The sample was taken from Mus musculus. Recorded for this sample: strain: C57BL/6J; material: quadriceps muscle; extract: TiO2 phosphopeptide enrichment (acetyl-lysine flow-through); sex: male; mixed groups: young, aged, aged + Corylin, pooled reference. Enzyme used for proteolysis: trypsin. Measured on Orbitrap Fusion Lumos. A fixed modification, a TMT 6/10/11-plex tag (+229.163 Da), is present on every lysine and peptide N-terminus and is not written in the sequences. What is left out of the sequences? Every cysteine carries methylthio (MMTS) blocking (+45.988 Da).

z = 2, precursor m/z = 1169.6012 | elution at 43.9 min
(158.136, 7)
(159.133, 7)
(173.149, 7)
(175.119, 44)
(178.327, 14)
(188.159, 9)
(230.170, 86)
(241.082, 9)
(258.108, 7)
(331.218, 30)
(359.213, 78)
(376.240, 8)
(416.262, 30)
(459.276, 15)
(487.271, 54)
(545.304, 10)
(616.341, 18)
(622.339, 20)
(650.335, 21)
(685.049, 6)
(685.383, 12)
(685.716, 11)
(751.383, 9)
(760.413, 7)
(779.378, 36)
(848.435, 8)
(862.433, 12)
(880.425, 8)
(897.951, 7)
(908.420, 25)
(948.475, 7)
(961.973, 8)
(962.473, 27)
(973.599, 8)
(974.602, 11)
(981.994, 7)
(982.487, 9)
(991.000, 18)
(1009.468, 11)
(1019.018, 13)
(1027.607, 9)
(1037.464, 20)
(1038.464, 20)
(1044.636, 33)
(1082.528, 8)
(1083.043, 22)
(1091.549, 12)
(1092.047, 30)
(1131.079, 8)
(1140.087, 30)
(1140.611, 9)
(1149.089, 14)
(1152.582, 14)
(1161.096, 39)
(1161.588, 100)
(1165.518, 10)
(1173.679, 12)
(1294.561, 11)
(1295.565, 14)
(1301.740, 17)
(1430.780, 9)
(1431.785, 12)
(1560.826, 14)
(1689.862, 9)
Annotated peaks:
ion	m/z
y1	175.12
cleaved tag	230.17
int. EQ	258.11
a1	331.22
b1	359.21
y3	416.26
a2	459.28
b2	487.27
y4	545.30
y5	616.34
a3	622.34
b3	650.34
a4	751.38
b4	779.38
a5	880.43
b5	908.42
b12++	961.97
y6	973.60
a6	1009.47
y7-NH3	1027.61
b6	1037.46
b6 13C	1038.46
y7	1044.64
prec-NH3++	1161.10
prec-NH3++ 13C	1161.59
b7	1165.52
y8	1173.68
b8	1294.56
b8 13C	1295.57
y9	1301.74
y10	1430.78
y10 13C	1431.79
Proposed peptide: EQYEEEQEAKAELQR
Posterior probability: 0.99
PTMs: only the fixed ones; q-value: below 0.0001